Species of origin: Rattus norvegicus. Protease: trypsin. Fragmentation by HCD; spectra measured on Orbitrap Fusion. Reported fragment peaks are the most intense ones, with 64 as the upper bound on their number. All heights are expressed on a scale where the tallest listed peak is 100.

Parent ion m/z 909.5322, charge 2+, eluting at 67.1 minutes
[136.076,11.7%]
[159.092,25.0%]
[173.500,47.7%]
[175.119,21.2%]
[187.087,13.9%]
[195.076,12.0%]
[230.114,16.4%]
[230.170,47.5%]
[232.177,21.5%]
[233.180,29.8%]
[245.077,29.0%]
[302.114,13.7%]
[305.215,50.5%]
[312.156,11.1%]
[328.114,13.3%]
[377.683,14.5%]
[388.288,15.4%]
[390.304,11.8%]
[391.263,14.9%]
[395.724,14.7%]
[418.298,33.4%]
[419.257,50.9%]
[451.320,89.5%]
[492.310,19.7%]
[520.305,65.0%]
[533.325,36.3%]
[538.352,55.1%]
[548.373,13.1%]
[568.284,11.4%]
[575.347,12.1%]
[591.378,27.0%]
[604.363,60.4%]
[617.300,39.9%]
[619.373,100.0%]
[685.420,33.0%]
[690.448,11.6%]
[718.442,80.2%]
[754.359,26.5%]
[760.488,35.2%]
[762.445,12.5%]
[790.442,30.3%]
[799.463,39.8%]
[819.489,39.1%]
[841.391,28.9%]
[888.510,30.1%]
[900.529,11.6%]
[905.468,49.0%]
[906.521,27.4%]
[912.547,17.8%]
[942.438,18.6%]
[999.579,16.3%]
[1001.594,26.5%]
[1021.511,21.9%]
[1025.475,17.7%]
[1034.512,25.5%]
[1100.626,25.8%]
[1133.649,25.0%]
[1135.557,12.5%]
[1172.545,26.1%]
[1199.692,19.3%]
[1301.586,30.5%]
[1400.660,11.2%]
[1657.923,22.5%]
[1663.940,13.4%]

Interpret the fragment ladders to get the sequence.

Since the precursor at m/z 909.5322 has charge 2+, its neutral mass is 1817.050 Da.

Here is the y series, read from the C-terminus and starting from water plus a proton (19.018):
y1 451.320: +432.302 = K(+304.21)
y2 538.352: +87.032 = S
y3 685.420: +147.068 = F
y4 799.463: +114.043 = N
y5 912.547: +113.084 = L/I
y6 999.579: +87.032 = S
y7 1100.626: +101.047 = T
y8 1199.692: +99.066 = V
From the end of the y ladder to the whole peptide (MH+): 618.37 = an unresolved gap

b series | from N-terminus | start H+ (1.007):
b1 419.257: +418.250 = N with the terminal +304.21
b2 520.305: +101.048 = T
b3 619.373: +99.068 = V
b4 718.442: +99.069 = V
b5 819.489: +101.047 = T
b6 906.521: +87.032 = S
b8 1133.649: +227.128 = a gap (could be A + R, or L/I + N, or Q + V, in either order)
End of the b ladder to MH+ - H2O: 666.40 = an unresolved gap

(tmtpro)-NTVVTSINFSK(tmtpro), calculated mass 1817.054 Da, is the peptide that was matched. These steps cannot tell L from I.

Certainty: confident
Peaks accounted for: {"619.373": "b3", "451.320": "y1", "718.442": "b4", "520.305": "b2", "538.352": "y2", "419.257": "b1", "305.215": "intact tag", "799.463": "y4", "819.489": "b5", "685.420": "y3", "888.510": "b6-H2O", "906.521": "b6", "591.378": "a3", "1001.594": "b7-H2O", "1100.626": "y7", "1133.649": "b8", "492.310": "a2", "1199.692": "y8", "912.547": "y5", "999.579": "y6", "391.263": "a1", "690.448": "a4", "900.529": "parent-H2O++"}
Further peaks fit a co-eluting peptide: (tmtpro)-LDAWDETQVEFM(ox)TSHGNEAAR (3+, m/z 909.76): y1 175.119, b2 533.325, b3 604.363, y6 617.300, y7 754.359, b4 790.442, y8 841.391, b5 905.468, y9 942.438, b6 1034.512, b7 1135.557